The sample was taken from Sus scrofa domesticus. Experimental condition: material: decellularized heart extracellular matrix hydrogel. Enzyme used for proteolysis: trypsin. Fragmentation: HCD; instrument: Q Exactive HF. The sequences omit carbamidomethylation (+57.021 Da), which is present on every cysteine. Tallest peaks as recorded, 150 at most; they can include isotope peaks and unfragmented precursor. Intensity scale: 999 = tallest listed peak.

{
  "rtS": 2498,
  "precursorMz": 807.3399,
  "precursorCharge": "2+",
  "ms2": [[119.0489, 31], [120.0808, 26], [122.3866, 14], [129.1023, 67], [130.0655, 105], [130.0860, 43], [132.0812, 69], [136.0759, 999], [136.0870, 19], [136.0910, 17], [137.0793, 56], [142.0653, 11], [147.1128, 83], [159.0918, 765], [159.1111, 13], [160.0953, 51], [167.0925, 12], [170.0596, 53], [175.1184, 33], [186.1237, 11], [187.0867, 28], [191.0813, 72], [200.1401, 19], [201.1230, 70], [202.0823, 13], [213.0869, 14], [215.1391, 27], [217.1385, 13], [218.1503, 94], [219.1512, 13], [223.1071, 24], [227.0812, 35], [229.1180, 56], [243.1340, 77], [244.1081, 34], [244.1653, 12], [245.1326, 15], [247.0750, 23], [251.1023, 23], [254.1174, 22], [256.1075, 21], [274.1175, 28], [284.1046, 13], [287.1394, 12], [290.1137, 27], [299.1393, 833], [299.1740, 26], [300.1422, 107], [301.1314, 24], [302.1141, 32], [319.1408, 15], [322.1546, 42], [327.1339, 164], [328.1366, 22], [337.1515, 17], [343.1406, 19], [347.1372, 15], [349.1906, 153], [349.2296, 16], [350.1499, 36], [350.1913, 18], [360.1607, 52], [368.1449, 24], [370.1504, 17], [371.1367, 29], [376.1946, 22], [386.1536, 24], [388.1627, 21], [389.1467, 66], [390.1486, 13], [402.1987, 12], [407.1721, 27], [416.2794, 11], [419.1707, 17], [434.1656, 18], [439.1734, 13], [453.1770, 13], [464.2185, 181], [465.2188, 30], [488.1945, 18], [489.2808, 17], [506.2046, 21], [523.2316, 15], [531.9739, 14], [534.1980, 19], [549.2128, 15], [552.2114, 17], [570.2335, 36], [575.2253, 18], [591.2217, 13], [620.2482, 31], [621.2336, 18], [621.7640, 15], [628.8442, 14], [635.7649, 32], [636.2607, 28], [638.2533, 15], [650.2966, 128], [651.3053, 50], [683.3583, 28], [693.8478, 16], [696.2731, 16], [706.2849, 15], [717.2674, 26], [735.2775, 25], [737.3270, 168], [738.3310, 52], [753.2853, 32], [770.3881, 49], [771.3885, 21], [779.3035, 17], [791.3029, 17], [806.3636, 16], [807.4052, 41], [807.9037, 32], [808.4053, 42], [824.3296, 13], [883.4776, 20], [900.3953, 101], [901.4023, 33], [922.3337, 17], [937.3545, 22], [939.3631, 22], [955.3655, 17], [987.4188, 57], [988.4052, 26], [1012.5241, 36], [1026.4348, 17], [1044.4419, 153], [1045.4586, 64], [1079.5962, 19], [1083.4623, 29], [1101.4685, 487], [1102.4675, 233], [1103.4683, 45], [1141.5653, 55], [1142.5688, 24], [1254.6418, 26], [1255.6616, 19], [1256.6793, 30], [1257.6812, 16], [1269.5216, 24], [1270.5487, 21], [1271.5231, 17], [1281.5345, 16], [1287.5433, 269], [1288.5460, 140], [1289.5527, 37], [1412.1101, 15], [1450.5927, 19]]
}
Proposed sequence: YYWGGSYSWDMAK [secure, 99%]
Modifications: none | Molecular formula: C77H96N16O21S | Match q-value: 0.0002 | Measured neutral mass: 1612.665 Da
Fragment matches: y1-H2O at 129.1023 | y1-NH3 at 130.0860 | imm. Y at 136.0759 | imm. Y iso1 at 137.0793 | y1 at 147.1128 | imm. W at 159.0918 | imm. W iso1 at 160.0953 | y2-H2O at 200.1401 | y2-NH3 at 201.1230 | internal GGS at 202.0823 | y2 at 218.1503 | y2 iso1 at 219.1512 | internal SY-CO at 223.1071 | internal WG at 244.1081 | internal DM at 247.0750 | internal SY at 251.1023 | internal SW-H2O at 256.1075 | internal SW at 274.1175 | a2 at 299.1393 | a2 iso1 at 300.1422 | internal WGG at 301.1314 | internal WD at 302.1141 | internal YW-CO at 322.1546 | b2 at 327.1339 | b2 iso1 at 328.1366 | y3 at 349.1906 | internal YW at 350.1499 | y3 iso1 at 350.1913 | y6-H2O^2 at 360.1607 | internal SWD-H2O at 371.1367 | internal WGGS at 388.1627 | internal SWD at 389.1467 | internal SWD iso1 at 390.1486 | internal YWG at 407.1721 | y4 at 464.2185 | y4 iso1 at 465.2188 | internal YSWD at 552.2114 | b4 at 570.2335 | y11-NH3^2 at 635.7649 | y11-NH3^2 iso1 at 636.2607 | y5 at 650.2966 | y5 iso1 at 651.3053 | b6-H2O at 696.2731 | y6 at 737.3270 | y6 iso1 at 738.3310 | y7 at 900.3953 | y7 iso1 at 901.4023 | y8 at 987.4188 | y9-H2O at 1026.4348 | y9 at 1044.4419 | y10-H2O at 1083.4623 | y10 at 1101.4685 | y10 iso1 at 1102.4675 | y10 iso2 at 1103.4683 | y11-H2O at 1269.5216 | y11 at 1287.5433 | y11 iso1 at 1288.5460 | y11 iso2 at 1289.5527 | y12 at 1450.5927